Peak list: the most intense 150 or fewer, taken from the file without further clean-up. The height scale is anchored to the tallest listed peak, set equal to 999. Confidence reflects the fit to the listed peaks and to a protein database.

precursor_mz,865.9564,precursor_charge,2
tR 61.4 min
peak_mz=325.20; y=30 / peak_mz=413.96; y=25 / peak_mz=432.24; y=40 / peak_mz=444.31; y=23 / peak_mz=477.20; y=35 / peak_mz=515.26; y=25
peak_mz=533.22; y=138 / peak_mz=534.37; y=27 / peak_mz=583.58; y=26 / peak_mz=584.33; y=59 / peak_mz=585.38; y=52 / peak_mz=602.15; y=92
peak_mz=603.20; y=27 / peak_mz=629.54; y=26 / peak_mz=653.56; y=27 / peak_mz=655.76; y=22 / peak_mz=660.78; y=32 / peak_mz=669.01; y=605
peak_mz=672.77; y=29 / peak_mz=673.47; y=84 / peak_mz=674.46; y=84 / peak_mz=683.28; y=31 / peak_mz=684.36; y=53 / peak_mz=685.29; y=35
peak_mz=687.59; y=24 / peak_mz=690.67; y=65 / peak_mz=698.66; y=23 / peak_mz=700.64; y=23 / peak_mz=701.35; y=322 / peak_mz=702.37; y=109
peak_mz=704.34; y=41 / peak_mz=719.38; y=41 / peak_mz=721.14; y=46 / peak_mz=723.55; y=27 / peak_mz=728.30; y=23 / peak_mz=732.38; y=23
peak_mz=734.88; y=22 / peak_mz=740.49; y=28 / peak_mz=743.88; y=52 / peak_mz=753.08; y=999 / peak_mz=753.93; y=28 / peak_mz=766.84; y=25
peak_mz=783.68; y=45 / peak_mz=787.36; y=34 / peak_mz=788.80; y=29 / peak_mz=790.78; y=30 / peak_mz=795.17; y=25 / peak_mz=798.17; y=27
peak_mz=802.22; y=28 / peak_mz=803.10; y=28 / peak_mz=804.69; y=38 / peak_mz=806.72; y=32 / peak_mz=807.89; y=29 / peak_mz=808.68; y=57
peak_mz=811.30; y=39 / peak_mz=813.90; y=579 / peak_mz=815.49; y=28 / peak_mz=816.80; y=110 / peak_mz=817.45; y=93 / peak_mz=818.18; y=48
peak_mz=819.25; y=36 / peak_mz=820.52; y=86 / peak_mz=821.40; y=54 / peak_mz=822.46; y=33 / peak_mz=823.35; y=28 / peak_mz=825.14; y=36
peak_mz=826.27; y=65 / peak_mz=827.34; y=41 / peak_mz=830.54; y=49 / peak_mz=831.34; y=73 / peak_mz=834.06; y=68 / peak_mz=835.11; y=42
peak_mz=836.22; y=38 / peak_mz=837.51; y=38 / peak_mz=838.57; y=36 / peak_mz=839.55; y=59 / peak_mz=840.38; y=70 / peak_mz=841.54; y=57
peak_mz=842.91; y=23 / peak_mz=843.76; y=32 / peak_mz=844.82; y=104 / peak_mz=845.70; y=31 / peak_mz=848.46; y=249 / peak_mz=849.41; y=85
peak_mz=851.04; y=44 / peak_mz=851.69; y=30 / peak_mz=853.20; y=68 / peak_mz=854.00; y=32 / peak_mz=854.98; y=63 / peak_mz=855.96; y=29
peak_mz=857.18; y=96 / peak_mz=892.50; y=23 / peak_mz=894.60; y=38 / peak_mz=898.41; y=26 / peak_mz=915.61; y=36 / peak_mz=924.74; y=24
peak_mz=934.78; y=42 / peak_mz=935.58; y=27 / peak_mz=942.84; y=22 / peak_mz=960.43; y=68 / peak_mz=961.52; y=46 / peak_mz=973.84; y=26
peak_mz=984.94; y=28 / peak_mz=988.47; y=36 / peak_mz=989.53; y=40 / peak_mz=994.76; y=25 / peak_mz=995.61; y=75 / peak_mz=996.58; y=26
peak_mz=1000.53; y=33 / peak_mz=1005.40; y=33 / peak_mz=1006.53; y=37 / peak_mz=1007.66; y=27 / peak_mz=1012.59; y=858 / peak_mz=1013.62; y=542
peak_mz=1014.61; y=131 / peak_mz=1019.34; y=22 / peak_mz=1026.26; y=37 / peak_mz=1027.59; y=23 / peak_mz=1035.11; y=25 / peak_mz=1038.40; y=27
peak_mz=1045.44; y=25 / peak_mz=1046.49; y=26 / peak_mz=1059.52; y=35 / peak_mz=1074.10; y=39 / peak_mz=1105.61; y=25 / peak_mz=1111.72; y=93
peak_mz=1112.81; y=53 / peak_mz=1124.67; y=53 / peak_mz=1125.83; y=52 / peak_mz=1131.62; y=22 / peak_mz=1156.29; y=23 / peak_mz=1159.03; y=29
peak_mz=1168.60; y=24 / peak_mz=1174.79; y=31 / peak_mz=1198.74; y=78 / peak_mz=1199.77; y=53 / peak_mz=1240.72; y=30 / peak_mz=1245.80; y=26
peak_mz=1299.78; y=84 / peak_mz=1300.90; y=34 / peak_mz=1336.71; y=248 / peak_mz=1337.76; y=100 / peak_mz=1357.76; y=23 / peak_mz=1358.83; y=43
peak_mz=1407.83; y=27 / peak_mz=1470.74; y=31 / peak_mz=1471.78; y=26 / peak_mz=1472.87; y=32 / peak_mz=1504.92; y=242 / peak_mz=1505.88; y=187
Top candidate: (cam)-C(cam)TLTSVPQTQALLNK
Posterior probability: 0.65
Annotated peaks: {"432.24": "b3", "515.26": "b4-H2O", "533.22": "b4", "534.37": "b4+i", "701.35": "b6-H2O", "702.37": "b6-H2O+i", "719.38": "b6", "857.18": "precursor-H2O(2+)", "915.61": "y8", "995.61": "y9-NH3", "996.58": "y9-NH3+i", "1012.59": "y9", "1013.62": "y9+i", "1027.59": "b9-H2O", "1111.72": "y10", "1112.81": "y10+i", "1198.74": "y11", "1199.77": "y11+i", "1299.78": "y12", "1300.90": "y12+i", "1357.76": "b12", "1470.74": "b13", "1471.78": "b13+i"}

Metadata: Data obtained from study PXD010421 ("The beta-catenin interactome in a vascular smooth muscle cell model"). Source species: Rattus norvegicus. Sample conditions: strain: A10 (ATCC CRL-1476); material: aortic vascular smooth muscle cells; medium: high glucose DMEM with 10% fetal bovine serum; treatment: rabbit serum control pull-down; extract: immunoprecipitate eluate. The peptides come from proteins digested with trypsin. The measurements used LTQ Orbitrap Elite as the mass spectrometer and CID for fragmentation. Fragments were measured at unit resolution, so match them within 0.5 m/z.